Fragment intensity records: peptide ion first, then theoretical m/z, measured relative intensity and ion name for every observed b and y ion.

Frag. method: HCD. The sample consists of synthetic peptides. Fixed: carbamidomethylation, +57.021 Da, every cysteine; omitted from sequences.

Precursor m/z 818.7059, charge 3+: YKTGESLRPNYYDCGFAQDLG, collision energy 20
(1133.497 1000) b19 2+
(976.436 683) b16 2+
(1011.954 575) b17 2+
(1075.984 311) b18 2+
(902.902 236) b15 2+
(794.376 171) b13 2+
(189.123 138) y2
(874.391 88) b14 2+
(736.862 71) b12 2+
(304.150 58) y3
(432.209 56) y4
(655.330 52) b11 2+
(468.251 49) b8 2+
(503.246 35) y5
(292.166 29) b2
(867.367 18) y8
(935.495 15) b8
(1002.941 15) y17 2+
(573.799 14) b10 2+
(707.336 13) y7
(1587.744 11) b13
(579.277 8) b5
(393.213 7) b3
(938.420 7) y16 2+
(650.314 6) y6
(894.904 5) y15 2+

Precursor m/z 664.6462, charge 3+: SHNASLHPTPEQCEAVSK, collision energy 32
(225.098 1000) b2
(1047.478 797) y9
(524.242 570) y9 2+
(234.145 427) y2
(1245.578 342) y11
(747.353 331) b7
(374.180 255) b7 2+
(610.294 252) b6
(884.420 237) y16 2+
(473.230 175) b9 2+
(623.293 164) y11 2+
(794.844 161) b14 2+
(339.141 144) b3
(821.382 142) y7
(830.363 135) b15 2+
(147.113 129) y1
(410.178 129) b4
(950.425 114) y8
(730.323 106) b13 2+
(404.250 104) y4
(497.210 96) b5
(693.324 91) y6
(650.307 89) b12 2+
(333.213 83) y3
(748.364 69) y13 2+
(586.278 69) b11 2+
(1148.525 68) y10
(827.399 68) y15 2+
(945.454 61) b9
(691.822 60) y12 2+
(574.766 57) y10 2+
(533.293 43) y5
(791.880 43) y14 2+
(422.707 37) b8 2+
(1171.549 25) b11
(879.897 18) b16 2+
(1299.608 17) b12
(1382.637 15) y12

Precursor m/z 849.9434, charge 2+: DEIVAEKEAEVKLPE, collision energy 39
(245.113 1000) y2
(245.077 584) b2
(358.161 325) b3
(457.229 95) b4
(528.266 58) b5
(914.447 52) b8
(657.309 36) b6
(985.484 35) b9
(1114.526 33) b10
(358.197 32) y3
(148.060 30) y1
(1213.595 10) b11
(486.292 8) y4
(785.440 6) y7

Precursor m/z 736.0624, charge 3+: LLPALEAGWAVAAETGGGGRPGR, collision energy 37
(785.398 1000) y17 2+
(990.506 904) y21 2+
(906.461 848) y19 2+
(749.879 833) y16 2+
(849.919 824) y18 2+
(941.980 692) y20 2+
(721.368 403) y15 2+
(628.329 389) y14 2+
(175.119 276) y1
(543.276 266) y12 2+
(592.810 253) y13 2+
(227.175 252) b2
(329.193 249) y3
(1085.545 195) y12
(507.757 159) y11 2+
(814.428 158) y9
(1014.508 116) y11
(943.470 93) y10
(407.718 72) y9 2+

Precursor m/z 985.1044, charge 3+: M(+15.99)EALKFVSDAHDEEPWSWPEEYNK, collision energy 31
(779.357 1000) y6
(809.856 598) b14 2+
(348.122 583) b3
(1335.600 551) y10
(745.335 309) b13 2+
(680.814 294) b12 2+
(277.085 293) b2
(1052.468 241) y8
(261.156 232) y2
(965.436 218) y7
(424.219 198) y3
(553.262 164) y4
(461.206 130) b4
(1108.534 112) b10
(668.304 100) y10 2+
(1037.497 98) b9
(858.383 98) b15 2+
(147.113 94) y1
(1238.548 94) y9
(1464.643 92) y11
(736.370 80) b6
(835.438 80) b7
(1183.006 79) y19 2+
(1087.978 79) b18 2+
(623.300 76) b11 2+
(958.908 76) y15 2+
(1247.053 72) y20 2+
(951.422 63) b16 2+
(994.938 61) b17 2+
(1593.686 57) y12
(923.389 54) y14 2+
(682.304 48) y5
(1618.705 43) b14
(1059.937 42) y17 2+
(1360.620 39) b12
(1708.713 36) y13
(589.301 36) b5

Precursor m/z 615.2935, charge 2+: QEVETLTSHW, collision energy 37
(342.156 1000) y2
(530.236 387) y4
(744.367 355) y6
(429.188 348) y3
(258.108 338) b2
(873.410 226) y7
(972.479 212) y8
(643.320 206) y5
(205.097 152) y1
(357.177 98) b3
(1101.521 61) y9
(513.249 48) b9 2+

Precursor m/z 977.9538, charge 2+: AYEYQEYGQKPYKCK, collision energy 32
(235.108 1000) b2
(695.354 997) y5
(307.143 858) y2
(364.150 769) b3
(1008.530 315) y8
(435.238 288) y3
(1171.593 265) y9
(823.449 235) y6
(1300.635 166) y10
(527.214 153) b4
(784.315 141) b6
(598.302 85) y4
(796.382 61) y12 2+
(1428.694 59) y11
(655.272 58) b5
(147.113 57) y1
(1591.757 51) y12
(860.904 45) y13 2+
(714.851 37) y11 2+
(650.821 33) y10 2+
(1004.400 31) b8
(947.378 31) b7
(951.508 30) y7

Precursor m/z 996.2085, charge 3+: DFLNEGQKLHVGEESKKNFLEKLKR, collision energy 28
(971.547 1000) y16 2+
(1184.677 848) y20 2+
(1028.089 741) y17 2+
(175.119 633) y1
(263.103 594) b2
(1047.631 581) y8
(853.483 575) y14 2+
(906.450 560) b16 2+
(970.497 452) b17 2+
(903.018 415) y15 2+
(1092.137 415) y18 2+
(695.930 396) y11 2+
(1175.726 390) y9
(1306.219 383) y22 2+
(1249.198 303) y21 2+
(760.451 293) y12 2+
(619.272 277) b5
(544.393 263) y4
(588.367 226) y9 2+
(376.187 210) b3
(786.520 188) y6
(1406.753 176) b24 2+
(1045.531 175) b9
(1362.761 158) y23 2+
(1027.519 146) b18 2+
(798.886 146) b14 2+
(673.436 140) y5
(933.588 124) y7
(1182.590 114) b10
(303.214 112) y2
(490.230 109) b4
(1156.166 104) y19 2+
(824.973 99) y13 2+